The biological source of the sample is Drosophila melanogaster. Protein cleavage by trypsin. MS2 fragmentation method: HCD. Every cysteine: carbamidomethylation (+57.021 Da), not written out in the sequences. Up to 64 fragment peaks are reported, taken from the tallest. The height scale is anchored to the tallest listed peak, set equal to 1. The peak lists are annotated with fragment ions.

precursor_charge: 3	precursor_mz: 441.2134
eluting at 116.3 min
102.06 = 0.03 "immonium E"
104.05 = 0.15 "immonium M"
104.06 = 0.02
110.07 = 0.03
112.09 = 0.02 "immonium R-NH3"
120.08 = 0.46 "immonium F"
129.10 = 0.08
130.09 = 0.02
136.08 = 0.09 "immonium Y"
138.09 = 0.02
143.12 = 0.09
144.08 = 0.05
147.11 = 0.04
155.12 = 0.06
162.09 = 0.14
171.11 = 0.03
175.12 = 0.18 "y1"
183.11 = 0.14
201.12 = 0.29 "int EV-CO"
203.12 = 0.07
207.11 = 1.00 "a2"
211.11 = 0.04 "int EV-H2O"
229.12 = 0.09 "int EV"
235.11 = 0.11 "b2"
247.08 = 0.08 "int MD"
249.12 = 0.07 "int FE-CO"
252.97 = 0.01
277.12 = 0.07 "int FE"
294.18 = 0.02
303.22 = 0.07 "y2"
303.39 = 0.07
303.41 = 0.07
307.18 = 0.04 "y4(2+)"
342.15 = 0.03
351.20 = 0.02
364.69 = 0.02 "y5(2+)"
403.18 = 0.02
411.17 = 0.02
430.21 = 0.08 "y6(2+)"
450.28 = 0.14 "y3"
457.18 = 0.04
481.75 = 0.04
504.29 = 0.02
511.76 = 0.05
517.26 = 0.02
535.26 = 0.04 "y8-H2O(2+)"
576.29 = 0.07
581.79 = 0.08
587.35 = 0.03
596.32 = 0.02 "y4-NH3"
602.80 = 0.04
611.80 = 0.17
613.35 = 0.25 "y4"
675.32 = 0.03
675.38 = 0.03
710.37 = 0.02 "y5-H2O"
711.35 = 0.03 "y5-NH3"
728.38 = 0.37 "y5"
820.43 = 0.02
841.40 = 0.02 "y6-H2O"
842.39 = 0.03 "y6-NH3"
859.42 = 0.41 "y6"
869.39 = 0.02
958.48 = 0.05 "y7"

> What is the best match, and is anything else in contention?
{"SFEVMDYFKR": "firm, 99%"}

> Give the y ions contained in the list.
y1, y2, y3, y4, y5, y6 and y7.

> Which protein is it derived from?
Probable cytochrome P450 12e1, mitochondrial (Cyp12e1, Q9VGZ0), residues 113 to 122.

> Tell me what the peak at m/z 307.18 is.
The signal at m/z 307.18 is annotated y4(2+): the last 4 residues (YFKR), charge 2+.